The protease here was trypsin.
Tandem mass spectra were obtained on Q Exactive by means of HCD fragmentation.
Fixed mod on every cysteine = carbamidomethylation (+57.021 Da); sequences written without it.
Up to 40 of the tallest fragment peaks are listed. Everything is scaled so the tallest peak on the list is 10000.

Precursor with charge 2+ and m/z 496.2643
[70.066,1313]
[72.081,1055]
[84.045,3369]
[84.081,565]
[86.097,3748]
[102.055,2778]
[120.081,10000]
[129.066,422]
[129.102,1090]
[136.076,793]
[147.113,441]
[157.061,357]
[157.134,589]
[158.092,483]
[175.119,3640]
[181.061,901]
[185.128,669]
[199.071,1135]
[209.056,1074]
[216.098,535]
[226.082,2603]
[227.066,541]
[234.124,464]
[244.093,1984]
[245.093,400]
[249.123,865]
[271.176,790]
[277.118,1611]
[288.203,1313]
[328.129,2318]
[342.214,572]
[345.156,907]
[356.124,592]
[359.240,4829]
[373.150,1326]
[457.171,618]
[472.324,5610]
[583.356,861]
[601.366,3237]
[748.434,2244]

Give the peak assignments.
175.119	y1+ +R
288.203	y2+ +L
359.240	y3+ +A
472.324	y4+ +I
601.366	y5+ +E
748.434	y6+ +F
244.093	b2+ +EN
158.092	y1-NH3+
271.176	y2-NH3+
342.214	y3-NH3+
583.356	y5-H2O+
226.082	b2-H2O+
227.066	b2-NH3+
373.150	b3-H2O+
102.055	a1+
216.098	a2+
157.134	IA-CO internal
185.128	IA internal
249.123	FE-CO internal
277.118	FE internal
84.045	immonium E-H2O
86.097	immonium L/I
120.081	immonium F

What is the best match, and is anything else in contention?
ENFEIALR (confidence 99%)

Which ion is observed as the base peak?
The peak at m/z 120.081 is the ion immonium F, which here means the immonium ion of phenylalanine.

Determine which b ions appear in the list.
b2.